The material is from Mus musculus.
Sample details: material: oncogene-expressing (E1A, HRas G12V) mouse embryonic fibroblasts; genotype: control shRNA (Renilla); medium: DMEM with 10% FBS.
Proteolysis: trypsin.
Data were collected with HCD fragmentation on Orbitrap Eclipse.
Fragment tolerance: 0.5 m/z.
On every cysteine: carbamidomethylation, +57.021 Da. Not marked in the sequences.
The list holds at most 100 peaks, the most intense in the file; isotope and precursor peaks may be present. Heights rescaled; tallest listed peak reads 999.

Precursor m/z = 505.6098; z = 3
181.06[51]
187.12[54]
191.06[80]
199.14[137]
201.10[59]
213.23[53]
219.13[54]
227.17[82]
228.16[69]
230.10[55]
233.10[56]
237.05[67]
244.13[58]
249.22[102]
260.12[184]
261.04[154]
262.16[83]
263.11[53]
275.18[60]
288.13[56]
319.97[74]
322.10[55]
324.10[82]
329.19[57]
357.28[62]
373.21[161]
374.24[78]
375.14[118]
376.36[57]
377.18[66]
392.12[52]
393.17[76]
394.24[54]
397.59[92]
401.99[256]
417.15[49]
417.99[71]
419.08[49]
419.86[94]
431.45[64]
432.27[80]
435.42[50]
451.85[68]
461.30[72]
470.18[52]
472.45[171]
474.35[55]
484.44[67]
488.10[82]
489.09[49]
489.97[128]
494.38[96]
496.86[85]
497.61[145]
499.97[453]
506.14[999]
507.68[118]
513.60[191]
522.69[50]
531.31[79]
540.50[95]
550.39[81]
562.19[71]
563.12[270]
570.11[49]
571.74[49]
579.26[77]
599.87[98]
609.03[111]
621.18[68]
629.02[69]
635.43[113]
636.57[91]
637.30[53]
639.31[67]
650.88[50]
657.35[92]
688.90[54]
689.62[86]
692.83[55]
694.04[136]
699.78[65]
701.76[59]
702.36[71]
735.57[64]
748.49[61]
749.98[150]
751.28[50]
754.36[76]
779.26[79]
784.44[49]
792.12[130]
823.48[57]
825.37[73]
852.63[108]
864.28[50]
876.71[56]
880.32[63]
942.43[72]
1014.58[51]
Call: QNMQHQLYVILK [0.99]
Elemental formula: C68H111N19O18S; Error: +0.0 ppm; Cleavages seen: 7 of 11; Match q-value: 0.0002; Source protein: Centrosomal protein of 55 kDa (Cep55, Q8BT07); Protein positions: 370-381; Residues whose order the peaks leave open: N2-H5, L11-K12
Matched peaks: 260.12 = y2 +LK; 373.21 = y3 +I; 472.45 = y4 +V; 635.43 = y5 +Y; 748.49 = y6 +L; 694.04 = y11++; 639.31 = b5; 880.32 = b7 +QL; 375.14 = y6++ or b6-H2O++; 499.97 = precursor-H2O+++